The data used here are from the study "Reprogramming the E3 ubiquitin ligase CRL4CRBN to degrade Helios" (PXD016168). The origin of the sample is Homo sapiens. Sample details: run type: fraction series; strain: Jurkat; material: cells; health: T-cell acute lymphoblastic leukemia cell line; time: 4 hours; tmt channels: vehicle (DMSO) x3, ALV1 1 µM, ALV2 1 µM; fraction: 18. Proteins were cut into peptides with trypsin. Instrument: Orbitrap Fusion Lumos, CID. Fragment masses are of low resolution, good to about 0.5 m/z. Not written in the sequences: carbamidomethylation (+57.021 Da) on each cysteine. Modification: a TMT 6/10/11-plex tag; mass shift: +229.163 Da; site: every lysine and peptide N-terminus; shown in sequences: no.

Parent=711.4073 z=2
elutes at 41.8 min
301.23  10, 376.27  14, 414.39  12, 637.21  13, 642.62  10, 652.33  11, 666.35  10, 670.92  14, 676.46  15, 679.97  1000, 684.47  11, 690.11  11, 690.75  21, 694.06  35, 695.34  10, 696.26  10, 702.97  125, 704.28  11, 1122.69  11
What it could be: {"ALVEQM(ox)EK": 0.90}
Mods: oxidation on M6 | Precursor mass error: -0.1 ppm | Explained intensity: 3% | From protein: Dual E2 ubiquitin-conjugating enzyme/E3 ubiquitin-protein ligase BIRC6 (BIRC6, Q9NR09) | Organism: Homo sapiens
Ions assigned:
301.23  10 <b1>, 376.27  14 <y1>, 414.39  12 <unknown>, 637.21  13 <unknown>, 642.62  10 <unknown>, 652.33  11 <y3>, 666.35  10 <unknown>, 670.92  14 <unknown>, 676.46  15 <unknown>, 679.97  1000 <unknown>, 684.47  11 <unknown>, 690.11  11 <unknown>, 690.75  21 <unknown>, 694.06  35 <unknown>, 695.34  10 <unknown>, 696.26  10 <unknown>, 702.97  125 <unknown>, 704.28  11 <unknown>, 1122.69  11 <unknown>